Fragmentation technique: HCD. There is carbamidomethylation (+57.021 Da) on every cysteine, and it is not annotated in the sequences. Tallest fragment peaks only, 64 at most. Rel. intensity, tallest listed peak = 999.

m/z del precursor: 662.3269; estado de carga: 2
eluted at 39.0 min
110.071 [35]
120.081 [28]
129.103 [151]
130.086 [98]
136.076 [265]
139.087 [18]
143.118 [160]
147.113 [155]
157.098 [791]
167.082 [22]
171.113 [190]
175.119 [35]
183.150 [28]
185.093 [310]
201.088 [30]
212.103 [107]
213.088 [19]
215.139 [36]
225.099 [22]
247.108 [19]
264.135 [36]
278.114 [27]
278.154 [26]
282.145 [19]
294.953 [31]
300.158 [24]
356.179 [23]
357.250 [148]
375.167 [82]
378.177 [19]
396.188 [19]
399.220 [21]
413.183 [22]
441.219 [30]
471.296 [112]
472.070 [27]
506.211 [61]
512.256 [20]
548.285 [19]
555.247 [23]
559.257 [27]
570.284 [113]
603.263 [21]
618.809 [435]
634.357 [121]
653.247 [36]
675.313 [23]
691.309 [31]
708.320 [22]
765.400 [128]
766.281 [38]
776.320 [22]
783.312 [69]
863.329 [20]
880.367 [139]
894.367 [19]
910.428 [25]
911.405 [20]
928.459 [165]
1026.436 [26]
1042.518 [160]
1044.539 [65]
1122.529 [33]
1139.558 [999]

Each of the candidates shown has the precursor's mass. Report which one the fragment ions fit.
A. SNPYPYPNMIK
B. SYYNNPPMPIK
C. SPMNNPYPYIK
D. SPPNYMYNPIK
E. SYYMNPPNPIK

D; SPPNYMYNPIK. Matching b and y ions: 4 for A, 3 for B, 5 for C, 14 for D and 4 for E.

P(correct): 99%
Peak annotations: {"y9": 1139.558, "a2": 157.098, "y10++": 618.809, "b2": 185.093, "imm Y": 136.076, "y7": 928.459, "y8": 1042.518, "y1": 147.113, "y1-H2O": 129.103, "y3": 357.250, "y6": 765.400, "y5": 634.357, "y9++": 570.284, "y4": 471.296, "int(PN)": 212.103, "y1-NH3": 130.086, "int(PNY)": 375.167, "int(PNYMYN)": 783.312, "int(PNYM)": 506.211, "b3-H2O": 264.135, "y9-NH3": 1122.529, "int(NY)": 278.114, "b5": 559.257, "b2-H2O": 167.082, "int(PPNYM)": 603.263, "b3": 282.145, "b4": 396.188, "b4-H2O": 378.177}